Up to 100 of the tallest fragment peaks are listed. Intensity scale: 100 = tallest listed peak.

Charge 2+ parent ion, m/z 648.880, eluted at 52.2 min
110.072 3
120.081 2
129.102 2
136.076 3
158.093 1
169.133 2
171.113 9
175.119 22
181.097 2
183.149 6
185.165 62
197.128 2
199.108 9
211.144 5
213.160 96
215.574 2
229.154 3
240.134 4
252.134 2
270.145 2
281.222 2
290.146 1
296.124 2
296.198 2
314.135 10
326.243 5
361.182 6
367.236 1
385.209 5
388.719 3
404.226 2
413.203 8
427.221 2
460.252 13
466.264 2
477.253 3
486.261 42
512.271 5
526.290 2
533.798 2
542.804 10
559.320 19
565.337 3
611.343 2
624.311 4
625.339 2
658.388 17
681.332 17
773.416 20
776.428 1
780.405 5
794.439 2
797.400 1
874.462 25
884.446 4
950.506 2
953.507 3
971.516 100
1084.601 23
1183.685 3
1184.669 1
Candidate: IVLPTDVVVADR - very strong
Chemical formula: C58H101N15O18
Calculated monoisotopic mass: 1295.7449 Da
Share of listed intensity explained: 87%
Backbone bonds with an ion: 10 of 11
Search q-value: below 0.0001
Species: Frankia alni
Measured neutral mass: 1295.745 Da
Order taken from the database: I1-V2
Assignments:
158.093 → y1-NH3
171.113 → internal-VA
175.119 → y1
181.097 → internal-PT-H2O
183.149 → internal-LP-CO
185.165 → a2
199.108 → internal-PT
211.144 → internal-LP
213.160 → b2
290.146 → y2
296.124 → internal-PTD-H2O
314.135 → internal-PTD
326.243 → b3
361.182 → y3
385.209 → internal-VVAD
413.203 → internal-PTDV
427.221 → internal-LPTD
460.252 → y4
477.253 → y9-H2O++
486.261 → y9++
512.271 → internal-PTDVV
533.798 → y10-H2O++
542.804 → y10++
559.320 → y5
611.343 → internal-PTDVVV
658.388 → y6
773.416 → y7
874.462 → y8
953.507 → y9-H2O
971.516 → y9
1084.601 → y10

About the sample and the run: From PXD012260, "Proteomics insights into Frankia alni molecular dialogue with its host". The analysed material came from Frankia alni ACN14a. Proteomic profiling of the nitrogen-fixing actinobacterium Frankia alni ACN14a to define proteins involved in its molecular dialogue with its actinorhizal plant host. Conditions of this sample: strain: ACN14a. The digest was prepared with trypsin. The instrument was Q Exactive.